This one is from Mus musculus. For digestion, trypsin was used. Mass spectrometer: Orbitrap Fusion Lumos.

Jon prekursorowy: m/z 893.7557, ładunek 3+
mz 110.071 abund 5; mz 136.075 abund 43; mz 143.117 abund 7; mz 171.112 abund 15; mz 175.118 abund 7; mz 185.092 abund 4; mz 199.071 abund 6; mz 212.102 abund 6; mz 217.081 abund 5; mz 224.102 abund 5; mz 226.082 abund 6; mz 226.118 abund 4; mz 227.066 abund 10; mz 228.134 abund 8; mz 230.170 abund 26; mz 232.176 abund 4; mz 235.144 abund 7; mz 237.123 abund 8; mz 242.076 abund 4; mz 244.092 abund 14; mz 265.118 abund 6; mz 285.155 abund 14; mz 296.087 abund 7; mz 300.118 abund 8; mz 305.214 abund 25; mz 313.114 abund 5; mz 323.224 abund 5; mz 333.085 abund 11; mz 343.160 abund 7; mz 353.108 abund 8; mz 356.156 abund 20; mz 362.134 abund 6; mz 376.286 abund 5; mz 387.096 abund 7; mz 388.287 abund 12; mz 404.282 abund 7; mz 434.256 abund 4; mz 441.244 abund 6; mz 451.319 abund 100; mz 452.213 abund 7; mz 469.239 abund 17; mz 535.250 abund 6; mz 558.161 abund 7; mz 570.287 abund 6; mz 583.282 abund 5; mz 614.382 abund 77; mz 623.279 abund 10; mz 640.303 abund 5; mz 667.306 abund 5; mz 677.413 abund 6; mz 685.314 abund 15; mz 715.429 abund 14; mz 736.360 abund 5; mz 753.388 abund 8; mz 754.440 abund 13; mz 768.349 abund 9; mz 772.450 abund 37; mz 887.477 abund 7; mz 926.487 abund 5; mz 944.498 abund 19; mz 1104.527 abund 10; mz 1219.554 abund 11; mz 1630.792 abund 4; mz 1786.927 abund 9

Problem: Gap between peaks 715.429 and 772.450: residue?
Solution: With a residue mass of 57.021, glycine (G) matches the gap of 57.021.

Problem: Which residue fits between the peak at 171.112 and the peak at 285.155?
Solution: Spacing 114.043 -> asparagine (N), residue mass 114.043.

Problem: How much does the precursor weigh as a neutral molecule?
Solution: By the relation M = (m/z − 1.00728) × 3, M is 2678.245 Da.

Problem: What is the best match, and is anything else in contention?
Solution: VANPSGNLTDTYVQDC[+57.0215]GDGTYK[+304.2071]
Est. probability: 99%

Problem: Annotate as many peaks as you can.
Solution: 451.319 (y1 +K[+304.2071]); 614.382 (y2 +Y); 715.429 (y3 +T); 772.450 (y4 +G); 887.477 (y5 +D); 944.498 (y6 +G); 1104.527 (y7 +C[+57.0215]); 1219.554 (y8 +D); 171.112 (b2 +VA); 285.155 (b3 +N); 469.239 (b5 +PS); 640.303 (b7 +GN); 753.388 (b8 +L); 754.440 (y4-H2O); 926.487 (y6-H2O); 452.213 (b5-NH3); 623.279 (b7-NH3); 736.360 (b8-NH3); 143.117 (a2); 441.244 (a5); 185.092 (internal PS); 199.071 (internal TD-H2O); 212.102 (internal NP); 217.081 (internal TD); 228.134 (internal NL); 237.123 (internal TY-CO); 244.092 (internal QD); 265.118 (internal TY); 333.085 (internal DC[+57.0215]G); 343.160 (internal VQD); 356.156 (internal NPSG); 570.287 (internal PSGNLT); 136.075 (immonium Y); 305.214 (whole tag)

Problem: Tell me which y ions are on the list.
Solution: y1, y2, y3, y4, y5, y6, y7 and y8.